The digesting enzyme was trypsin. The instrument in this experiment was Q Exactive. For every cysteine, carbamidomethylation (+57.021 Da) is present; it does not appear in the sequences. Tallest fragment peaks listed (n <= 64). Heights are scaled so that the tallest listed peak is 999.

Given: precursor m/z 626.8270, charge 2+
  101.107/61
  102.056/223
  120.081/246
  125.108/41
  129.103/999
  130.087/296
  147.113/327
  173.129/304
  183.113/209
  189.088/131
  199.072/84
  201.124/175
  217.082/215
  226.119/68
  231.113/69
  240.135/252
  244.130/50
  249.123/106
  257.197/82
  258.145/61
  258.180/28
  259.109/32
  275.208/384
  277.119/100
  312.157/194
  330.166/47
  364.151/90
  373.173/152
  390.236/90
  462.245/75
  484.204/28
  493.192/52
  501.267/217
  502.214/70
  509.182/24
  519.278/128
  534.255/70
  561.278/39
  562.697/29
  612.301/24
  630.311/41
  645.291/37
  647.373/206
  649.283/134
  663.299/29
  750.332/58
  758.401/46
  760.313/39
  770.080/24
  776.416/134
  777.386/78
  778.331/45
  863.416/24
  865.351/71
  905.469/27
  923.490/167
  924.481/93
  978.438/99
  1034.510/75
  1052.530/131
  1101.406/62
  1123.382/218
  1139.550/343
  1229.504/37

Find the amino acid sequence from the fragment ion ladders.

Given a precursor m/z of 626.8270 and a charge of 2+, the neutral mass equals 1251.639 Da.

y ions read from the C-terminal end; the starting point is water plus a proton (19.018):
y1 147.113: +128.095 = K
y2 275.208: +128.095 = K
y3 390.236: +115.028 = D
y4 519.278: +129.042 = E
y5 647.373: +128.095 = K
y6 776.416: +129.043 = E
y7 923.490: +147.074 = F
y8 1052.530: +129.040 = E
y9 1139.550: +87.020 = S
Step from the final y ion to the whole peptide (MH+): 113.10 = L/I

Take a proton (1.007) as the start and read the b series from the N-terminus:
b2 201.124: +200.117 = maybe L/I + S, or T + V; order not shown
b3 330.166: +129.042 = E
b 863.416: +533.250 = an open gap
b 978.438: +115.022 = D
How far from the last b ion to MH+ minus water? 256.20 = maybe K + K

Assigned peptide LSEFEKEDKK, theoretical mass 1251.635 Da. Note that the steps do not separate L from I.

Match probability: 99%
Fragment assignments:
  101.107 K immonium
  102.056 E immonium
  120.081 F immonium
  129.103 y1-H2O
  130.087 y1-NH3
  147.113 y1
  173.129 a2
  183.113 b2-H2O
  189.088 int. SE-CO
  199.072 int. SE-H2O
  201.124 b2
  217.082 int. SE
  240.135 int. EK-H2O
  244.130 int. DK
  249.123 int. EF-CO
  257.197 y2-H2O
  258.145 int. EK
  258.180 y2-NH3
  259.109 int. EF-H2O
  275.208 y2
  277.119 int. EF
  312.157 b3-H2O
  330.166 b3
  364.151 int. SEF
  373.173 int. KED
  390.236 y3
  462.245 y7 2+
  493.192 int. SEFE
  501.267 y4-H2O
  502.214 int. EKED
  519.278 y4
  534.255 int. EFEK
  561.278 y9-H2O 2+
  647.373 y5
  758.401 y6-H2O
  776.416 y6
  863.416 b7
  905.469 y7-H2O
  923.490 y7
  978.438 b8
  1034.510 y8-H2O
  1052.530 y8
  1139.550 y9